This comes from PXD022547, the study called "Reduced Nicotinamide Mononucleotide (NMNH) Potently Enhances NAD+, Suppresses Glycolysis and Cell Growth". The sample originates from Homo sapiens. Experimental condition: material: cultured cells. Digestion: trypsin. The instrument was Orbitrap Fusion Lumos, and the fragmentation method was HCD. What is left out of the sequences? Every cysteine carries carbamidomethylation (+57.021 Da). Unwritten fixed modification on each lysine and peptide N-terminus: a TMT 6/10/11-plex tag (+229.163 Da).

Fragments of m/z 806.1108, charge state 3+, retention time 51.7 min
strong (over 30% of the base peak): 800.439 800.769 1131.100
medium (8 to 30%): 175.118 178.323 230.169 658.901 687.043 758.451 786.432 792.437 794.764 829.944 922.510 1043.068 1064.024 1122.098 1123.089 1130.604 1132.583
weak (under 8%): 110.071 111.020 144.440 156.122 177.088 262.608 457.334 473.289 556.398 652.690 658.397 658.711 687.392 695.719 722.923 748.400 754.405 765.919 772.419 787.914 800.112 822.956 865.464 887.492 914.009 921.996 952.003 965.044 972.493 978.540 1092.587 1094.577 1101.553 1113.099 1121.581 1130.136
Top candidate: ERQEAEEAKEALLQASR - 99%
Modifications: only the fixed ones
Precursor mass error: -0.7 ppm
Intensity explained: 45%
Cleavages seen: 9 of 16
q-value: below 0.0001
Peak annotations: 175.118 = y_1, 230.169 = cleaved tag, 658.397 = y_10++, 658.901 = y_10++ M+1, 722.923 = y_11++, 754.405 = b_4-H2O, 758.451 = y_7, 772.419 = b_4, 800.112 = p-H2O+++, 800.439 = p-NH3+++, 800.769 = p-NH3+++ M+1, 822.956 = y_13++, 829.944 = b_10++, 865.464 = b_11++, 887.492 = y_8, 921.996 = b_12++, 972.493 = b_6, 978.540 = b_13++, 1113.099 = b_16-NH3++